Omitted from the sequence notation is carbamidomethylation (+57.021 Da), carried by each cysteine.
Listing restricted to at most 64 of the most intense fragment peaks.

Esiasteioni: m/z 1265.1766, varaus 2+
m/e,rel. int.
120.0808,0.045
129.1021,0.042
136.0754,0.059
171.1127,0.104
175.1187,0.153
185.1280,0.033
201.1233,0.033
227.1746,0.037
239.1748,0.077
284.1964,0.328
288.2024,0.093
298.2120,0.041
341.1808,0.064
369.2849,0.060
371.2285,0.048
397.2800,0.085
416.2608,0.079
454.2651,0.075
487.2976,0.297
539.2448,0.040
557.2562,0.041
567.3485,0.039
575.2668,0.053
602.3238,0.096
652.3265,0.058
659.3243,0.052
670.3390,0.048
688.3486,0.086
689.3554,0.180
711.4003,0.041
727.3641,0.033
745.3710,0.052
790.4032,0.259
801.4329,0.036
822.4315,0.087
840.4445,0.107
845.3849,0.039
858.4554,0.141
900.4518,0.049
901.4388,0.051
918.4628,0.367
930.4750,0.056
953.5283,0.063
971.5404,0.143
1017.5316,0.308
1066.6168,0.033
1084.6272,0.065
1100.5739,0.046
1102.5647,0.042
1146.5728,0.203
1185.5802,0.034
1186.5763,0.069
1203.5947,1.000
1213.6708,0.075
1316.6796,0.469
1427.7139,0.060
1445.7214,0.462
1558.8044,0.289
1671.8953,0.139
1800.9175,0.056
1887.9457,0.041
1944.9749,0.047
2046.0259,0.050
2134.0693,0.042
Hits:
* VAILSTGSELLELGEVQTSDAQIR	0.99
PTMs: none | Mass error: +2.1 ppm | Share of listed intensity explained: 83% | Bonds covered: 21 of 23 | Measured neutral mass: 2528.339 Da | Order taken from the database: V1-A2, G7-S8
Matched peaks:
171.1127 → b2
175.1187 → y1
185.1280 → internal AI
201.1233 → internal LS
227.1746 → internal IL
284.1964 → b3
288.2024 → y2
298.2120 → internal AIL
369.2849 → a4
397.2800 → b4
416.2608 → y3
487.2976 → y4
567.3485 → b6-H2O
602.3238 → y5
689.3554 → y6
711.4003 → b8-H2O
790.4032 → y7
840.4445 → b9-H2O
858.4554 → b9
900.4518 → y8-H2O
901.4388 → y8-NH3
918.4628 → y8
953.5283 → b10-H2O
971.5404 → b10
1017.5316 → y9
1066.6168 → b11-H2O
1084.6272 → b11
1146.5728 → y10
1185.5802 → y11-H2O
1186.5763 → y11-NH3
1203.5947 → y11
1213.6708 → b12
1316.6796 → y12
1427.7139 → y13-H2O
1445.7214 → y13
1558.8044 → y14
1671.8953 → y15
1800.9175 → y16
1944.9749 → y18
2046.0259 → y19

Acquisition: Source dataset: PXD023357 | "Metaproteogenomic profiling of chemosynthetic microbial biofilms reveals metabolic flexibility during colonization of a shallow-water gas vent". Experimental condition: organism: microbial mat metagenome (Epsilon- and Gammaproteobacteria); material: filamentous microbial biofilm; setting: shallow-water marine gas vent, about 3 m depth; extract: total protein, Laemmli buffer and urea, in-gel trypsin digest; method: label-free nanoLC-MS/MS, C18, Q Exactive HF, data-dependent acquisition. The digesting enzyme was trypsin.